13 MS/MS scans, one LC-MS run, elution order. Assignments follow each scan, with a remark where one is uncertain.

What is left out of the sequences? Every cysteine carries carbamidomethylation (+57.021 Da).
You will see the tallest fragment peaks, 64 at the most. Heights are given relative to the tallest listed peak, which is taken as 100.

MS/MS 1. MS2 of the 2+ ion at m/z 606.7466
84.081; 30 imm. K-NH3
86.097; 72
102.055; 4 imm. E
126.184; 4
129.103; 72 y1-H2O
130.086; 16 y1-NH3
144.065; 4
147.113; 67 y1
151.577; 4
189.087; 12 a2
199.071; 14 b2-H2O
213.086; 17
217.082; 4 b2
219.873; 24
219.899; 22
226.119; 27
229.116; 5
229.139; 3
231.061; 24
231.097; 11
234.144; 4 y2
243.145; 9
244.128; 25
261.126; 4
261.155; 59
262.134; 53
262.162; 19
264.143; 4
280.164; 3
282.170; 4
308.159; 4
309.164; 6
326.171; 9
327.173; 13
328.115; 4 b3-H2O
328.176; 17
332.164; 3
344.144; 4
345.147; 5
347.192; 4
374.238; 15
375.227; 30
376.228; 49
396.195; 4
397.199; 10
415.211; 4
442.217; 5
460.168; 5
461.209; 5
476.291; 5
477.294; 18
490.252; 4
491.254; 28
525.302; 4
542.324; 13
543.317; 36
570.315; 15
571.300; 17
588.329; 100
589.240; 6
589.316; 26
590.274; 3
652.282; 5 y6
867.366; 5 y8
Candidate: DTESQSESDSK
Conf.: probable
Alternative assignments: -

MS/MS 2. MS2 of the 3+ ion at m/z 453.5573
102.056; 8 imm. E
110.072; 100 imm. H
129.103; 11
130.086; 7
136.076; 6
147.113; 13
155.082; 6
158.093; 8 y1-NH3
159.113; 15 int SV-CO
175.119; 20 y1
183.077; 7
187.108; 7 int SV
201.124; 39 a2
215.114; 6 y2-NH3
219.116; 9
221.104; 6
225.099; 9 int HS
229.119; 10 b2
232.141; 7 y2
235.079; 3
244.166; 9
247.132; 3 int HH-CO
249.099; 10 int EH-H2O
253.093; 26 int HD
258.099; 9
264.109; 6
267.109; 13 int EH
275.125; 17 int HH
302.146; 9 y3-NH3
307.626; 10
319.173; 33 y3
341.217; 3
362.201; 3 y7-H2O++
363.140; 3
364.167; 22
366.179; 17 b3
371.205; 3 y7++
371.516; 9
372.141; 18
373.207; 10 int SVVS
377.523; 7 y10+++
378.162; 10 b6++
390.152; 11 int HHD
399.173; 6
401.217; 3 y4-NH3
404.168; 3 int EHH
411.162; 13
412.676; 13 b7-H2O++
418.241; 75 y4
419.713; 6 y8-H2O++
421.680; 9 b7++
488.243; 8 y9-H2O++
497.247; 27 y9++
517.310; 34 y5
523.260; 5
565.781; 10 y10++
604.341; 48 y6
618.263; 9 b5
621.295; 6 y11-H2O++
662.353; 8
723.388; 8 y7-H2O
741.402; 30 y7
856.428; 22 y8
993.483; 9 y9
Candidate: VEHHDHSVVSGR
Conf.: secure
Alternative assignments: -

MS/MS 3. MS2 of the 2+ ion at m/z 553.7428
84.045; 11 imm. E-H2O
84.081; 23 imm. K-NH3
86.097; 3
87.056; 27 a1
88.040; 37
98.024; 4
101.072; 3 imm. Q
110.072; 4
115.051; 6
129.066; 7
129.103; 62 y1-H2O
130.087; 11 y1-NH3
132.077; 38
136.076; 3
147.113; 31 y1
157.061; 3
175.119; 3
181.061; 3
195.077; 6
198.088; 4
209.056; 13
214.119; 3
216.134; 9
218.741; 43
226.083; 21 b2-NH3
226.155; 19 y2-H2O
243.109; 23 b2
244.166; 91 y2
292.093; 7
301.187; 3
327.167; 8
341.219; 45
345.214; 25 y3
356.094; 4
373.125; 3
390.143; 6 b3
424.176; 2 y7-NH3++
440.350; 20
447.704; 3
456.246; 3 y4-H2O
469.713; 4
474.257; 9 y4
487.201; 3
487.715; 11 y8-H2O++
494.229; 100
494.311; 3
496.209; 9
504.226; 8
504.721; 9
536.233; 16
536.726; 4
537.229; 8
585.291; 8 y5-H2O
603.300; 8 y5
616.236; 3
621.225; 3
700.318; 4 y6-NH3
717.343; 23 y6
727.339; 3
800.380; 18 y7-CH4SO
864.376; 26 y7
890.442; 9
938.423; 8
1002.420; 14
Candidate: NQM[Oxidation]NEETPK
Conf.: secure
Alternative assignments: -

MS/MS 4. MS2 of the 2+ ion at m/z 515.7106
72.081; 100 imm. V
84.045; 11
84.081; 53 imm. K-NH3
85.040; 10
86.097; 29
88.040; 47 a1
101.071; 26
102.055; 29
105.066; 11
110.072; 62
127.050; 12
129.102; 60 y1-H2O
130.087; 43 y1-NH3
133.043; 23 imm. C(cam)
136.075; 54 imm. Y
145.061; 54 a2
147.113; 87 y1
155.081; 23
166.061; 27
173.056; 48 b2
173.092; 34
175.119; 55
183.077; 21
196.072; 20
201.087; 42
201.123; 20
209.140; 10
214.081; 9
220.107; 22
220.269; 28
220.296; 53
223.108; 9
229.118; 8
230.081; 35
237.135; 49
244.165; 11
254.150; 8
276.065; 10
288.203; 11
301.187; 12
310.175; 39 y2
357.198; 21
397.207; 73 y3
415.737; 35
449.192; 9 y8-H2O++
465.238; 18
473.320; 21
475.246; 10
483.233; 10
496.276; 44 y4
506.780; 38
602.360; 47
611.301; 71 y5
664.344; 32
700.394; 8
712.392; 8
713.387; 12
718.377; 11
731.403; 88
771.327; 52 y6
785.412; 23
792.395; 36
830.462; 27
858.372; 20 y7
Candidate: DGSCDVSYK
Conf.: secure
Alternative assignments: -

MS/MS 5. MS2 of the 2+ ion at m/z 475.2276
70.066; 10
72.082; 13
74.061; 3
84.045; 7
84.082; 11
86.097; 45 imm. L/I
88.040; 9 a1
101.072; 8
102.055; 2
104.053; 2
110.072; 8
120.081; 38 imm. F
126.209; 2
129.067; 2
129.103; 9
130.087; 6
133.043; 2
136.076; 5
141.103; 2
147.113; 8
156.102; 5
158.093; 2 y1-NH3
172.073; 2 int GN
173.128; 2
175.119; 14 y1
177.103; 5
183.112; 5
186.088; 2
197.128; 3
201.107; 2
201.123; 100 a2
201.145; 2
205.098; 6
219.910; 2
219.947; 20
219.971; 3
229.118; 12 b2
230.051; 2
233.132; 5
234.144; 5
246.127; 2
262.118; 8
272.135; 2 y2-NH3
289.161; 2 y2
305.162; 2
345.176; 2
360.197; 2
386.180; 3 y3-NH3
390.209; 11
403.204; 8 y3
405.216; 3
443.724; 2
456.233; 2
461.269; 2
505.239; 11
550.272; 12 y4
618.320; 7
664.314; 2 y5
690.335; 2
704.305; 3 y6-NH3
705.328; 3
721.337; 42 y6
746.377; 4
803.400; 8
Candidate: DIGNFNNR
Conf.: secure
Alternative assignments: -
Another precursor seems to contribute: FGGALDGSAR (2+, m/z 475.74): b2 205.098, b3 262.118, y4 390.209, y5 505.239, y6 618.320, y8 746.377, y9 803.400

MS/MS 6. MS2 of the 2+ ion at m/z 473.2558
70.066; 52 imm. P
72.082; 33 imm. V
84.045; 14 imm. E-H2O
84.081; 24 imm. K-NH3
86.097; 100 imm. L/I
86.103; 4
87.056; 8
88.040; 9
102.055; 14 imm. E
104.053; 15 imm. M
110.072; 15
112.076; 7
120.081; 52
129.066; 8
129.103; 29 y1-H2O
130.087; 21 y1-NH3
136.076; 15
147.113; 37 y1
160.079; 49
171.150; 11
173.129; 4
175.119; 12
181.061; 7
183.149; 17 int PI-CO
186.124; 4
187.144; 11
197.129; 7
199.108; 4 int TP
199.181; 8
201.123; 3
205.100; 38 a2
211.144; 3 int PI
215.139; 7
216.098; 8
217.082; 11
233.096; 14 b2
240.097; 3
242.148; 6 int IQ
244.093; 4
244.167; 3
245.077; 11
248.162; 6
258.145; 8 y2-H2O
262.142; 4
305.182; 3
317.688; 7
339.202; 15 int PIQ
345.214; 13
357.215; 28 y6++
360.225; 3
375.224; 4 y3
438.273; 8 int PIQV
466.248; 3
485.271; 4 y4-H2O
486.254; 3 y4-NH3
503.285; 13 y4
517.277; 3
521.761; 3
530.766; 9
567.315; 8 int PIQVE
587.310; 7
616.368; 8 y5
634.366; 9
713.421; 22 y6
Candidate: MTPIQVEK
Conf.: secure
Alternative assignments: -

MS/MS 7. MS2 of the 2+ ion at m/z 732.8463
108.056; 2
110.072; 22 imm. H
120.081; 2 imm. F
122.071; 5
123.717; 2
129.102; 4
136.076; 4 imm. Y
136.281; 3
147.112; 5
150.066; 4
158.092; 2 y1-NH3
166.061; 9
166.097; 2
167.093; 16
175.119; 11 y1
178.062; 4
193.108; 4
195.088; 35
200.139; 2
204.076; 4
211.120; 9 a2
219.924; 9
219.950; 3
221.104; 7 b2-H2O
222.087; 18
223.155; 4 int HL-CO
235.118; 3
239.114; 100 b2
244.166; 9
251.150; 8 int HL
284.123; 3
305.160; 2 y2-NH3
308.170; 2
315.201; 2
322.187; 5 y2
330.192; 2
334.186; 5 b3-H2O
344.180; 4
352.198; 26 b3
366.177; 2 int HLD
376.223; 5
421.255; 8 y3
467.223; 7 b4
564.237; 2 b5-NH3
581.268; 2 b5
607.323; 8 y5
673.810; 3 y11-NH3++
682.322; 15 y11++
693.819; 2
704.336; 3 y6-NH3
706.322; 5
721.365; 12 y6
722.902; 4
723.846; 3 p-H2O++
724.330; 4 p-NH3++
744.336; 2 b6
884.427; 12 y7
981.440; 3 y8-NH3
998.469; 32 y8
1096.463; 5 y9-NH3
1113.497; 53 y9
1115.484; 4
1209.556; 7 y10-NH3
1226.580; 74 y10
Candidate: THLDNYNGEVFR
Conf.: secure
Alternative assignments: -

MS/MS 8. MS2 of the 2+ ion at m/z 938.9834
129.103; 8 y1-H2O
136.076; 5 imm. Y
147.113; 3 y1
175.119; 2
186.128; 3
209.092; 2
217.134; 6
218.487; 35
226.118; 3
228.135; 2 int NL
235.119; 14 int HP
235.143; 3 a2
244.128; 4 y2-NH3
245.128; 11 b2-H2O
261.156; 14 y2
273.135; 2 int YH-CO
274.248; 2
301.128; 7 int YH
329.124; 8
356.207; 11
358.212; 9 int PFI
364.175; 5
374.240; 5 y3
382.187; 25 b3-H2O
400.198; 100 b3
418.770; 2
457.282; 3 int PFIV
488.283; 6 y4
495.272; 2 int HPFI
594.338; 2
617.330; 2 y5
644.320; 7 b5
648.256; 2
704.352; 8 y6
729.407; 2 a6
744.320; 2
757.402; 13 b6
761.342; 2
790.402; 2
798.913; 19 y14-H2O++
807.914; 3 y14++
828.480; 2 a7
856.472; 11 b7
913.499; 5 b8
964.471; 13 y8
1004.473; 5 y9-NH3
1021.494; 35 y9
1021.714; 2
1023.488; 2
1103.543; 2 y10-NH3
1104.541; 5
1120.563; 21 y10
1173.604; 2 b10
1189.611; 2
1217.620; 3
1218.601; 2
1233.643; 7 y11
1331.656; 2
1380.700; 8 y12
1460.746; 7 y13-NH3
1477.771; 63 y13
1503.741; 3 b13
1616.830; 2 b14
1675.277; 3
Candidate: VYHPFIVGPYSENLNK
Conf.: secure
Alternative assignments: -

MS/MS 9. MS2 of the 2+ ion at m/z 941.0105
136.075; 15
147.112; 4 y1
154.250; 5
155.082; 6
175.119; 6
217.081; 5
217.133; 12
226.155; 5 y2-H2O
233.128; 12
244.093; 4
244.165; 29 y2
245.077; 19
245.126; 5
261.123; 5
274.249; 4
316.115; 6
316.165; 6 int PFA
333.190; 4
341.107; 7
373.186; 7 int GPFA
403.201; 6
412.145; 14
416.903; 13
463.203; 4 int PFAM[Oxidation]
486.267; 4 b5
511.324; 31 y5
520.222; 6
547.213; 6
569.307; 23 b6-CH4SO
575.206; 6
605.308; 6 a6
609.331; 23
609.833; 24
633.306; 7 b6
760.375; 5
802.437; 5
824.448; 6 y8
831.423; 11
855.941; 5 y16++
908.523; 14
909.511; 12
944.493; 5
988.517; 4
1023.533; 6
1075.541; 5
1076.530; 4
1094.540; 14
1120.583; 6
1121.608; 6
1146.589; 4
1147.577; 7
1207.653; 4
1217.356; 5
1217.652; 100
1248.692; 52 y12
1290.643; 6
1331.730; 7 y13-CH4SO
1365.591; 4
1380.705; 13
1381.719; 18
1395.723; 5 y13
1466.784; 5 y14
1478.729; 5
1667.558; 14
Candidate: IGPFAM[Oxidation]PDVIQNAPGLPK
Conf.: probable
Alternative assignments: -

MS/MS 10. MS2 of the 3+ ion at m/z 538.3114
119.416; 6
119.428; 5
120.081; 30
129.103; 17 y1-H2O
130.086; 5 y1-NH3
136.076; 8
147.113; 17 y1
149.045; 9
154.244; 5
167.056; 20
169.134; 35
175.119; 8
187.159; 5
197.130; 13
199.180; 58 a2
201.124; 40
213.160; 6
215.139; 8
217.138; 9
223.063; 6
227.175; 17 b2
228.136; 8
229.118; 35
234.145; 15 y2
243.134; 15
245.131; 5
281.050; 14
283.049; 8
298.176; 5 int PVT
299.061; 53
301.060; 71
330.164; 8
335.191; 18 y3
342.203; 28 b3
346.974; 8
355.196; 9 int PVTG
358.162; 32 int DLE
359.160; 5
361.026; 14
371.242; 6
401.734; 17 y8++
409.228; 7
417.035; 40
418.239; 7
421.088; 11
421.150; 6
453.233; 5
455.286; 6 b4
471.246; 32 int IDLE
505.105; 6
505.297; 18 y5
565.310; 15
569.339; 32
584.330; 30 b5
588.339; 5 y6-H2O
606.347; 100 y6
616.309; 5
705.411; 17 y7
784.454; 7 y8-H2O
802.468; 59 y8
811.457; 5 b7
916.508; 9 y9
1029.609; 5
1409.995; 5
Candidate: IIDLEINPVTGLTSK
Conf.: secure
Alternative assignments: -

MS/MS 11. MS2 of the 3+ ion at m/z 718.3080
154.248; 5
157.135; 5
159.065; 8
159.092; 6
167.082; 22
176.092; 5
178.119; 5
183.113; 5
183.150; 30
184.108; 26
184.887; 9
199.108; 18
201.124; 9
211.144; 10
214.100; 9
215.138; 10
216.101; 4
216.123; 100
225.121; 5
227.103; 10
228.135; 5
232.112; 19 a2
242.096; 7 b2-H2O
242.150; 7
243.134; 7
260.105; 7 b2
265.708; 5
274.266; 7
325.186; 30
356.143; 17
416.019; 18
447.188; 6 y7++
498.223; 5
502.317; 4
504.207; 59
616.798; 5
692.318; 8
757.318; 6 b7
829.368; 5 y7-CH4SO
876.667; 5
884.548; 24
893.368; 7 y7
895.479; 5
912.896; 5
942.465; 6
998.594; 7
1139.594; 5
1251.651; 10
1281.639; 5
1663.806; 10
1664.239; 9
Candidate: QMPEEAAMQMIHAMEM[Oxidation]MK
Conf.: outside chance
Alternative assignments: QMPEEAAMQMIHAMEMM[Oxidation]K [outside chance]; QMPEEAAMQMIHAM[Oxidation]EMMK [outside chance]

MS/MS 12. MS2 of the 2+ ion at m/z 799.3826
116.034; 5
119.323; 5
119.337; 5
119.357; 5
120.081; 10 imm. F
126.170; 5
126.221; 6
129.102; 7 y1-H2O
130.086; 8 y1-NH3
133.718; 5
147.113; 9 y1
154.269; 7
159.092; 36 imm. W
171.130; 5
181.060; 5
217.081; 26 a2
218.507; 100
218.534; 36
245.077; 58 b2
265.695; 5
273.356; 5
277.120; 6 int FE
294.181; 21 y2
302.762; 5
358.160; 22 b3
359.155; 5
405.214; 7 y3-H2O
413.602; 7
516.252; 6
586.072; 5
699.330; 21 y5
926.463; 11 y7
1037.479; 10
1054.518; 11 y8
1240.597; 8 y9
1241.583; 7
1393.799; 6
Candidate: DELWQNIFEEFK
Conf.: secure
Alternative assignments: -

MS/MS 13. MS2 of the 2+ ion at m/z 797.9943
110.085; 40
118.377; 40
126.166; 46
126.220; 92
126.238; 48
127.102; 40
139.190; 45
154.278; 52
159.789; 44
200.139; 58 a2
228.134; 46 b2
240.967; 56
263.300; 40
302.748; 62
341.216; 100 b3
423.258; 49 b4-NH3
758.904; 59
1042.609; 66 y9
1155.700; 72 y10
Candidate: QVLVIGEIIQELLK
Conf.: probable
Alternative assignments: -

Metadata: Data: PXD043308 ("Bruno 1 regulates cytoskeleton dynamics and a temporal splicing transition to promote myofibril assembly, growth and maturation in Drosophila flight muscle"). Species sampled: Drosophila melanogaster. Recorded for this sample: material: flight muscle. Enzymatic digestion was performed using trypsin. MS/MS on Q Exactive HF, fragmentation by HCD.